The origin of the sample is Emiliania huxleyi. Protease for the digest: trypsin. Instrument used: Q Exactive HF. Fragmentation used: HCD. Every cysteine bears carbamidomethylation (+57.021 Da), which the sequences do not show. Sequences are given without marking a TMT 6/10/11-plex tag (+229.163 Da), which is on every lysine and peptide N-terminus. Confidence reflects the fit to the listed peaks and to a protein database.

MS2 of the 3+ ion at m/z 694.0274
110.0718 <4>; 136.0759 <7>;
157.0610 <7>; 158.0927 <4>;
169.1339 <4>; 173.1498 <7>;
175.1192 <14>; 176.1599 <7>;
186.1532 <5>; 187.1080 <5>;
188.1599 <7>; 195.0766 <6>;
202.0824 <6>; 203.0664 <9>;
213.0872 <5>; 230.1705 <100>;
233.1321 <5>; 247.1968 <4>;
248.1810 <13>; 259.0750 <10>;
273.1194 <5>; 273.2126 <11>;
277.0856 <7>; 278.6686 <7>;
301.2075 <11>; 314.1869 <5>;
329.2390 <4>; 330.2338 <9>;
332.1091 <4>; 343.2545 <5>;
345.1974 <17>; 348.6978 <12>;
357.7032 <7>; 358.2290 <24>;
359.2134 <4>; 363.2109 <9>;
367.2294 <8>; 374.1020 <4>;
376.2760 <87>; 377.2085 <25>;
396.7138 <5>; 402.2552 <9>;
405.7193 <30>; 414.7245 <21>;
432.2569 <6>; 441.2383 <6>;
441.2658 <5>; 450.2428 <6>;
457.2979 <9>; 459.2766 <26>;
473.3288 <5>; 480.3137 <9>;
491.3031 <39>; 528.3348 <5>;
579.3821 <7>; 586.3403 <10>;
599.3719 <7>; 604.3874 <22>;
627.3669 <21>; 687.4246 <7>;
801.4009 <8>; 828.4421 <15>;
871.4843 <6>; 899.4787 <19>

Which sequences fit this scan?
ATGPASGGAVSDEM(+15.99)LDK
How sure: 0.99

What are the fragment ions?
- 202.0824: int. SGG
- 230.1705: intact tag
- 273.1194: int. ASGG
- 273.2126: a1
- 301.2075: b1
- 332.1091: int. SDE
- 376.2760: y1
- 402.2552: b2
- 441.2658: b3-H2O
- 459.2766: b3
- 491.3031: y2
- 599.3719: a5
- 604.3874: y3
- 627.3669: b5
- 687.4246: y4-CH4SO
- 828.4421: b8
- 871.4843: a9
- 899.4787: b9